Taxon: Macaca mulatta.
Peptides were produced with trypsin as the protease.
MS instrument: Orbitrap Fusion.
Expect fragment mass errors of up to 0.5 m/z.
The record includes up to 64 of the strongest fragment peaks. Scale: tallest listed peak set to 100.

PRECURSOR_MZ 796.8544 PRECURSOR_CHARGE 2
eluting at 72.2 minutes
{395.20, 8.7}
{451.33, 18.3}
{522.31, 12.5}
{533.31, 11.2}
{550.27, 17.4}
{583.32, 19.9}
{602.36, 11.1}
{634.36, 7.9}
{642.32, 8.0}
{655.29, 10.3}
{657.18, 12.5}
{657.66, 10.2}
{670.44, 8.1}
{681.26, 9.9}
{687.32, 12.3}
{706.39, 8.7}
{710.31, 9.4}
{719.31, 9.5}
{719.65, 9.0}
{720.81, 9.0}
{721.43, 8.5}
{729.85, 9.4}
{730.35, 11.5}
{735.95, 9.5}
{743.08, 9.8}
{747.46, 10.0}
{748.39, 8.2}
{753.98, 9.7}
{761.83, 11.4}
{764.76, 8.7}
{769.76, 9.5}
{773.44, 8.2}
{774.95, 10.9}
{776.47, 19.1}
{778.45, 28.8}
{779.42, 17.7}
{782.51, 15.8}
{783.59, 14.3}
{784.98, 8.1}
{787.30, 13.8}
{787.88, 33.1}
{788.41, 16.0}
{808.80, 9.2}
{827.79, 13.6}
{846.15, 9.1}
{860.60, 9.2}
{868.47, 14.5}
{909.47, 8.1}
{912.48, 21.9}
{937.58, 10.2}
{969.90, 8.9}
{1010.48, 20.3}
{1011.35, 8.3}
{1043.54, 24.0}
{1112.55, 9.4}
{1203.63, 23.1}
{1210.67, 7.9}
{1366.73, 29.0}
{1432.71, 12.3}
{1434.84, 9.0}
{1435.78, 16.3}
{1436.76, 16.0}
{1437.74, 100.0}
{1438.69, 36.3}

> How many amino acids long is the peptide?
The peptide has 10 residues.

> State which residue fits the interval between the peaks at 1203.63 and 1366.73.
Here the gap is 163.10, a match for tyrosine (Y) with its residue mass of 163.06.

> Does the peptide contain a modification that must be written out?
Yes, the peptide bears a TMTpro tag on the N-terminus and carbamidomethylation on C7.

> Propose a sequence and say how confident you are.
{"(tmtpro)-YDSELMC(cam)YAH": "99%"}

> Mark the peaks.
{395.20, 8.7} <none>
{451.33, 18.3} <none>
{522.31, 12.5} <none>
{533.31, 11.2} <none>
{550.27, 17.4} <y4>
{583.32, 19.9} <b2>
{602.36, 11.1} <none>
{634.36, 7.9} <none>
{642.32, 8.0} <a3>
{655.29, 10.3} <none>
{657.18, 12.5} <none>
{657.66, 10.2} <none>
{670.44, 8.1} <b3>
{681.26, 9.9} <y5>
{687.32, 12.3} <none>
{706.39, 8.7} <none>
{710.31, 9.4} <none>
{719.31, 9.5} <none>
{719.65, 9.0} <none>
{720.81, 9.0} <none>
{721.43, 8.5} <none>
{729.85, 9.4} <none>
{730.35, 11.5} <none>
{735.95, 9.5} <none>
{743.08, 9.8} <none>
{747.46, 10.0} <none>
{748.39, 8.2} <none>
{753.98, 9.7} <none>
{761.83, 11.4} <none>
{764.76, 8.7} <none>
{769.76, 9.5} <none>
{773.44, 8.2} <none>
{774.95, 10.9} <none>
{776.47, 19.1} <none>
{778.45, 28.8} <none>
{779.42, 17.7} <none>
{782.51, 15.8} <none>
{783.59, 14.3} <none>
{784.98, 8.1} <none>
{787.30, 13.8} <none>
{787.88, 33.1} <parent-18^2>
{788.41, 16.0} <none>
{808.80, 9.2} <none>
{827.79, 13.6} <none>
{846.15, 9.1} <none>
{860.60, 9.2} <none>
{868.47, 14.5} <none>
{909.47, 8.1} <none>
{912.48, 21.9} <b5>
{937.58, 10.2} <none>
{969.90, 8.9} <none>
{1010.48, 20.3} <y8>
{1011.35, 8.3} <y8 13C>
{1043.54, 24.0} <b6>
{1112.55, 9.4} <none>
{1203.63, 23.1} <b7>
{1210.67, 7.9} <none>
{1366.73, 29.0} <b8>
{1432.71, 12.3} <none>
{1434.84, 9.0} <none>
{1435.78, 16.3} <none>
{1436.76, 16.0} <none>
{1437.74, 100.0} <b9>
{1438.69, 36.3} <b9 13C>

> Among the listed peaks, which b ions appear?
b2, b3, b5, b6, b7, b8 and b9.

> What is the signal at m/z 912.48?
The identity of the m/z 912.48 peak is b5: the first 5 residues (YDSEL), charge 1+.